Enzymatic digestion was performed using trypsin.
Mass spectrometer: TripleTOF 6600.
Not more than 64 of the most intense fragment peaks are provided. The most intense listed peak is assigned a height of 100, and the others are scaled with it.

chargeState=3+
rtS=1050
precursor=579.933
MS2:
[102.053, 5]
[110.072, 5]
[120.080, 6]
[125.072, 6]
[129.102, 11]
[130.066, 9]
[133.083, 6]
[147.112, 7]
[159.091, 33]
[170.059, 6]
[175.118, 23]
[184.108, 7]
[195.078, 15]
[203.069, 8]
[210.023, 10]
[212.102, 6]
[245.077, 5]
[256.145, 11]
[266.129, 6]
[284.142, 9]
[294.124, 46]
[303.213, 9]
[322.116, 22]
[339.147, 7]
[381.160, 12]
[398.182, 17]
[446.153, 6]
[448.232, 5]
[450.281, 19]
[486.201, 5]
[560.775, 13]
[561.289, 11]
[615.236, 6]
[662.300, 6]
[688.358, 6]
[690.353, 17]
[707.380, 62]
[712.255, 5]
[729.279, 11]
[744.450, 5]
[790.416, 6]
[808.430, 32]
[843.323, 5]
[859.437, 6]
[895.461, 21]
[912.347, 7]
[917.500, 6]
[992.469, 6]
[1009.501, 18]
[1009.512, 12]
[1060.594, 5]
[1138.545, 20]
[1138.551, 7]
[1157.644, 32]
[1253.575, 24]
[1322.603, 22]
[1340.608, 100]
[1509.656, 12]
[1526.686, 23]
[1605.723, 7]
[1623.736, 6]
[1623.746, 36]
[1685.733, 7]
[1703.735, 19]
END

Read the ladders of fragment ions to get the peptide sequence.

Since the precursor at m/z 579.933 has charge 3+, its neutral mass is 1736.777 Da.

y ladder, starting at 19.018 for water plus a proton, read from the C-terminus:
y1 175.118: +156.100 = R
y2 303.213: +128.095 = K
y3 450.281: +147.068 = F
y5 707.380: +257.099 = a mass that would fit A + W, or C(+57.02) + P, or E + Q
y6 808.430: +101.050 = T
y7 895.461: +87.031 = S
y8 1009.501: +114.040 = N
y9 1138.551: +129.050 = E
y10 1253.575: +115.024 = D
y11 1340.608: +87.033 = S
y12 1526.686: +186.078 = W
y13 1623.736: +97.050 = P
From the last y ion to the whole peptide (MH+): 114.05 = N

The b ions, taken from the N-terminus, build up from a proton (1.007):
b2 212.102: +211.095 = a mass that would fit N + P
b3 398.182: +186.080 = W
b ion 729.279: +331.097 = a stretch that the mass alone does not identify
b ion 843.323: +114.044 = N

So far the sequence reads NPWSDENST<gap 257.099>FKR, with masses in place of the unread parts.

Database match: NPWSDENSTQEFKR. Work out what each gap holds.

QE weighs 257.101, for the gap of 257.099.
The whole peptide comes to 1736.775 Da, against 1736.777 measured.

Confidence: 99%
Peak labels: E immonium (102.053), F immonium (120.080), W immonium (159.091), y1 (175.118), a2 (184.108), b2-NH3 (195.078), b2 (212.102), int DE (245.077), y2 (303.213), b3-NH3 (381.160), b3 (398.182), int SDEN (446.153), y7++ (448.232), y3 (450.281), int PWSD (486.201), y9-H2O++ (560.775), int PWSDE (615.236), y11-NH3++ (662.300), y5-NH3 (690.353), y5 (707.380), b6-NH3 (712.255), b6 (729.279), y6-H2O (790.416), y6 (808.430), b7 (843.323), y7 (895.461), b8-H2O (912.347), y8-NH3 (992.469), y8 (1009.501), y9 (1138.551), y10 (1253.575), y11-H2O (1322.603), y11 (1340.608), y12-NH3 (1509.656), y12 (1526.686), y13-H2O (1605.723), y13 (1623.736)